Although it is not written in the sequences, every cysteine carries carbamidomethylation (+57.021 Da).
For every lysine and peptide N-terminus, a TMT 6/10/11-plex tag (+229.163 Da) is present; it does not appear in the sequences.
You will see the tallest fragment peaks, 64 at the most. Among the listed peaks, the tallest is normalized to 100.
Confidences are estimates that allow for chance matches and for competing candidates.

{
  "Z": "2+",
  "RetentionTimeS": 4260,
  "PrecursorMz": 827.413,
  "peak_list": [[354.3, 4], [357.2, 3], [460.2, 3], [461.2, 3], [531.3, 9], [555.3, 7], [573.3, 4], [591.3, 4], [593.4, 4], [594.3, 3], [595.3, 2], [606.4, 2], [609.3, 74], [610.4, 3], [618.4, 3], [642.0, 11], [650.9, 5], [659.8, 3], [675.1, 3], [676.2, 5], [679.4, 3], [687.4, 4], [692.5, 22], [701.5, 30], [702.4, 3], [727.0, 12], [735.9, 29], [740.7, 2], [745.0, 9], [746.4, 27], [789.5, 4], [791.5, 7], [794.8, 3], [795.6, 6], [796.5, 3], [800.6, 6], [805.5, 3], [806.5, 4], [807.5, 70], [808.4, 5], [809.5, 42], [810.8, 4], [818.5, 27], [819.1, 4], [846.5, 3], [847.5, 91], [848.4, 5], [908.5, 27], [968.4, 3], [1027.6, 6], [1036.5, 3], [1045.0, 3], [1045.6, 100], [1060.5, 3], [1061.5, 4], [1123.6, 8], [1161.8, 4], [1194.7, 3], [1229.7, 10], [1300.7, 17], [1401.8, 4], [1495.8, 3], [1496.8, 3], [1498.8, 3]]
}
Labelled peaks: 354.3 (y3 +TSF) | 609.3 (y6 +PSA) | 807.5 (y8 +PT) | 908.5 (y9 +T) | 1036.5 (y10 +Q) | 1123.6 (y11 +S) | 531.3 (b3 +TAE) | 618.4 (b4 +S) | 746.4 (b5 +Q) | 847.5 (b6 +T) | 1045.6 (b8 +PT) | 1229.7 (b10 +PS) | 1300.7 (b11 +A) | 1401.8 (b12 +T) | 591.3 (y6-H2O) | 1027.6 (b8-H2O) | 818.5 (precursor-H2O++) | 610.4 (y6 iso1) | 808.4 (y8 iso1) | 848.4 (b6 iso1)
First choice: TAESQTPTPSATSF
Est. probability: 0.99
Other contenders: none close
Mods: only the fixed ones
Theoretical neutral mass: 1652.8096 Da
From protein: Double-stranded RNA-specific adenosine deaminase (ADAR, P55265)
Taxon: Homo sapiens
Precursor neutral mass: 1652.811 Da
Cleavage: one end was not made by the enzyme

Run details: organism=Homo sapiens. Conditions of this sample: run type: fraction series; strain: Jurkat; material: cells; health: T-cell acute lymphoblastic leukemia cell line; time: 4 hours; tmt channels: vehicle (DMSO) x3, ALV1 1 µM, ALV2 1 µM; fraction: 22. The proteins had been digested by trypsin. Mass spectrometer Orbitrap Fusion Lumos, fragmentation CID. Fragment masses are of low resolution, good to about 0.5 m/z.